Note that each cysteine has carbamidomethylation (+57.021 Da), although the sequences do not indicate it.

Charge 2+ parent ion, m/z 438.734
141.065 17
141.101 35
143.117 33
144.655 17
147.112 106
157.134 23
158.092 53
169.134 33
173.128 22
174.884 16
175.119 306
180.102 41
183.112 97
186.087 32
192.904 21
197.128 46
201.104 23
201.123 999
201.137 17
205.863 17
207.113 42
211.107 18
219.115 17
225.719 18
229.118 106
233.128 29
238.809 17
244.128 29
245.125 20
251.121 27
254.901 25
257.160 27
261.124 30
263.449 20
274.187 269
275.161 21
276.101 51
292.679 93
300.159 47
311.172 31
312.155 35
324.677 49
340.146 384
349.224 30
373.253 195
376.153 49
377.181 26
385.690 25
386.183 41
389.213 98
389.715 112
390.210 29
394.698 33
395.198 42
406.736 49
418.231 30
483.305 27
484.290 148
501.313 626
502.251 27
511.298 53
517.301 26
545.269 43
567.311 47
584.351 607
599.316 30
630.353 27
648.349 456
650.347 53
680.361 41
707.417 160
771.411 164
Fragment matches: 158.09: y1-NH3; 175.12: y1; 201.12: a2; 211.11: b2-H2O; 229.12: b2; 257.16: y2-NH3; 261.12: LM[+15.9949] internal; 274.19: y2; 276.10: M[+15.9949]Q internal; 292.68: y5-CH4SO 2+; 312.16: b3-CH4SO; 324.68: y5 2+; 373.25: y3; 376.15: b3; 406.74: precursor-CH4SO 2+; 483.31: y4-H2O; 484.29: y4-NH3; 501.31: y4; 584.35: y5-CH4SO; 648.35: y5
Leading candidate: DLM[+15.9949]QVVR
Match probability: 0.99
Modifications: oxidation on M3 | Share of listed intensity explained: 63% | Order taken from the database: D1-L2

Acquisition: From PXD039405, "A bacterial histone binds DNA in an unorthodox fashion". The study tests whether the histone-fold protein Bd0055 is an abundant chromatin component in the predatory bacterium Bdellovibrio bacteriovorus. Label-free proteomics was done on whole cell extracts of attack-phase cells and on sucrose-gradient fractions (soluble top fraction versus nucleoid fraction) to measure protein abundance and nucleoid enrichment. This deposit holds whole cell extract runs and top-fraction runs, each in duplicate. Recorded for this sample: organism: Bdellovibrio bacteriovorus; material: cells; extract: whole cell extract; method: Q Exactive, HCD, 120 min gradient. Enzymatic digestion was performed using trypsin. Fragmentation: HCD.